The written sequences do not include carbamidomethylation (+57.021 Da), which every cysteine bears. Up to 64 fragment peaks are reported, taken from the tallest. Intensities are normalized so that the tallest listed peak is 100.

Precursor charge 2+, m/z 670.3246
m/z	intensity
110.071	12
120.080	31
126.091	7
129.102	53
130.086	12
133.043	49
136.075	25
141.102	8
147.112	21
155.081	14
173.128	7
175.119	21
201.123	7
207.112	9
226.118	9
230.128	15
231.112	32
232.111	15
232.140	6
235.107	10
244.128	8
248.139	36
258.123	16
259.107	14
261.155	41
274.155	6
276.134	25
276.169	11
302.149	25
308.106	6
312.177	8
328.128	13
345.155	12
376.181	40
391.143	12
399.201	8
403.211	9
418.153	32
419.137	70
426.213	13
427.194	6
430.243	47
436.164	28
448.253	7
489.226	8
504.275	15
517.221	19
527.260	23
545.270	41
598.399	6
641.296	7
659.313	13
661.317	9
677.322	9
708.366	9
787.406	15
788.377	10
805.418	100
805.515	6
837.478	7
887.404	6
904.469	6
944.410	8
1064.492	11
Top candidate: QFCVPGFKN[+0.9840]NK, 0.95
Modified residues: deamidation on N9
Error: -3.3 ppm
Intensity explained: 67%
Bonds covered: 8 of 10
From protein: Choline transporter-like protein 2 (SLC44A2, Q8IWA5)
Location: 137-147
Protein's organism: Homo sapiens
Order taken from the database: Q1-F2, G6-F7
What each peak is: 147.11 y1 +K; 261.16 y2 +N; 376.18 y3 +N[+0.9840]; 504.28 y4 +K; 708.37 y6 +GF; 805.42 y7 +P; 403.21 y7²⁺; 276.13 b2 +QF; 436.16 b3 +C; 129.10 y1-H2O; 130.09 y1-NH3; 244.13 y2-NH3; 258.12 b2-H2O; 259.11 b2-NH3; 418.15 b3-H2O; 419.14 b3-NH3; 517.22 b4-H2O; 248.14 a2; 661.32 precursor-H2O²⁺; 155.08 internal PG; 276.17 internal FK; 302.15 internal PGF; 308.11 internal FC; 430.24 internal PGFK; 545.27 internal PGFKN[+0.9840]; 659.31 internal PGFKN[+0.9840]N; 120.08 imm F; 133.04 imm C(cam)

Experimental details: The sample is from Homo sapiens. Experimental condition: clinical group: histologically normal; time: adult; material: ovary; extract: basic reversed-phase peptide fractionation; method: basic reversed-phase fractionation, LTQ Orbitrap Elite; fraction: 16. Proteolytic enzyme: trypsin. Precursor fragmentation: HCD.